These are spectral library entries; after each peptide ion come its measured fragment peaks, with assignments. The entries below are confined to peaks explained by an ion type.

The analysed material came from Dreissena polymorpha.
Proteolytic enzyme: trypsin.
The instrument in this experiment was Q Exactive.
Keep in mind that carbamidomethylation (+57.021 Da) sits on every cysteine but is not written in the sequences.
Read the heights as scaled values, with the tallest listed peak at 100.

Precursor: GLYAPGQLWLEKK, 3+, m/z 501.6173
<pre>
1. 127.087 -> 1 <int PG-CO>
2. 129.102 -> 14 <y(1)-H2O>
3. 130.087 -> 5 <y(1)-NH3>
4. 136.076 -> 100 <imm Y>
5. 143.118 -> 41 <a(2)>
6. 147.113 -> 7 <y(1)>
7. 155.082 -> 10 <int PG>
8. 159.091 -> 8 <imm W>
9. 171.113 -> 6 <b(2)>
10. 207.113 -> 14 <int YA-CO>
11. 235.108 -> 5 <int YA>
12. 257.197 -> 1 <y(2)-H2O>
13. 272.176 -> 3 <int LW-CO>
14. 275.207 -> 8 <y(2)>
15. 283.140 -> 12 <int PGQ>
16. 299.171 -> 1 <int GQL>
17. 300.172 -> 4 <int LW>
18. 334.176 -> 3 <b(3)>
19. 386.242 -> 3 <y(3)-H2O>
20. 396.223 -> 3 <int PGQL>
21. 404.249 -> 3 <y(3)>
22. 517.335 -> 6 <y(4)>
23. 541.309 -> 3 <y(9)-NH3^2>
24. 549.818 -> 21 <y(9)^2>
25. 582.305 -> 2 <int PGQLW>
26. 585.334 -> 3 <y(10)^2>
27. 703.414 -> 8 <y(5)>
28. 816.496 -> 6 <y(6)>
29. 944.561 -> 2 <y(7)>
30. 1001.572 -> 11 <y(8)>
31. 1098.634 -> 7 <y(9)>
</pre>
Estimated confidence: 99%

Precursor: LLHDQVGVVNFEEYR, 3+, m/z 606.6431
<pre>
1. 136.076 -> 70 <imm Y>
2. 158.093 -> 18 <y(1)-NH3>
3. 175.119 -> 87 <y(1)>
4. 199.180 -> 16 <a(2)>
5. 338.182 -> 63 <y(2)>
6. 364.232 -> 18 <b(3)>
7. 467.224 -> 36 <y(3)>
8. 596.264 -> 56 <y(4)>
9. 706.386 -> 22 <b(6)>
10. 743.330 -> 55 <y(5)>
11. 763.408 -> 64 <b(7)>
12. 834.477 -> 18 <a(8)>
13. 840.355 -> 38 <y(6)-NH3>
14. 857.381 -> 100 <y(6)>
15. 862.480 -> 49 <b(8)>
16. 939.421 -> 15 <y(7)-NH3>
17. 956.448 -> 36 <y(7)>
</pre>
Estimated confidence: 99%